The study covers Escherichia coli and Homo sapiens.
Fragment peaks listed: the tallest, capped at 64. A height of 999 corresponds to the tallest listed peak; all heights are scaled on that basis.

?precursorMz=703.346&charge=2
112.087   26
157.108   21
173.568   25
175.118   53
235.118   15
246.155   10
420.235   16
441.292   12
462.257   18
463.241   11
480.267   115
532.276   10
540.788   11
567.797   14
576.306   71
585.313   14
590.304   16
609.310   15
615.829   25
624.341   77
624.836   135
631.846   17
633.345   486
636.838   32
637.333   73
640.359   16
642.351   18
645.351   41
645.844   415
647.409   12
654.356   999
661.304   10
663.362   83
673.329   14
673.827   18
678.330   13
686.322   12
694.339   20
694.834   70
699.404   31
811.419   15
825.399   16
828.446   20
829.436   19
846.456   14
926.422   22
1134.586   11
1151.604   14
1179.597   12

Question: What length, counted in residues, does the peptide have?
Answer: 11 amino acid residues.

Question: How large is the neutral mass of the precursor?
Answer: It is 1404.677 Da, since (m/z − 1.00728) × 2 gives that value.

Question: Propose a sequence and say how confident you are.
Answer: RIGRFS(ph)EPHAR (0.99)

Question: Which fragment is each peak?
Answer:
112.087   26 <imm R-17>
157.108   21 <y(1)-18>
173.568   25 <n/a>
175.118   53 <y(1)>
235.118   15 <internal PH>
246.155   10 <y(2)>
420.235   16 <n/a>
441.292   12 <n/a>
462.257   18 <y(4)-18>
463.241   11 <y(4)-17>
480.267   115 <y(4)>
532.276   10 <n/a>
540.788   11 <n/a>
567.797   14 <n/a>
576.306   71 <y(10)-98^2>
585.313   14 <n/a>
590.304   16 <n/a>
609.310   15 <y(5)>
615.829   25 <n/a>
624.341   77 <n/a>
624.836   135 <n/a>
631.846   17 <n/a>
633.345   486 <n/a>
636.838   32 <n/a>
637.333   73 <n/a>
640.359   16 <n/a>
642.351   18 <n/a>
645.351   41 <n/a>
645.844   415 <n/a>
647.409   12 <n/a>
654.356   999 <parent-98^2>
661.304   10 <n/a>
663.362   83 <n/a>
673.329   14 <n/a>
673.827   18 <n/a>
678.330   13 <y(6)-98>
686.322   12 <n/a>
694.339   20 <parent-18^2>
694.834   70 <parent-17^2>
699.404   31 <b(6)-98>
811.419   15 <n/a>
825.399   16 <y(7)-98>
828.446   20 <b(7)-98>
829.436   19 <b(7)-98 13C>
846.456   14 <n/a>
926.422   22 <b(7)>
1134.586   11 <n/a>
1151.604   14 <y(10)-98>
1179.597   12 <n/a>

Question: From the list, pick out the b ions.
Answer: b7.

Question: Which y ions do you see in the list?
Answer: y1, y2, y4 and y5.

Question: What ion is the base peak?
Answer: What appears at m/z 654.356 is parent-98^2, namely the whole peptide after loss of phosphoric acid.

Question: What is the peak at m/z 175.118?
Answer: Ion y(1) is the peak at m/z 175.118: the last residue (R), charge 1+.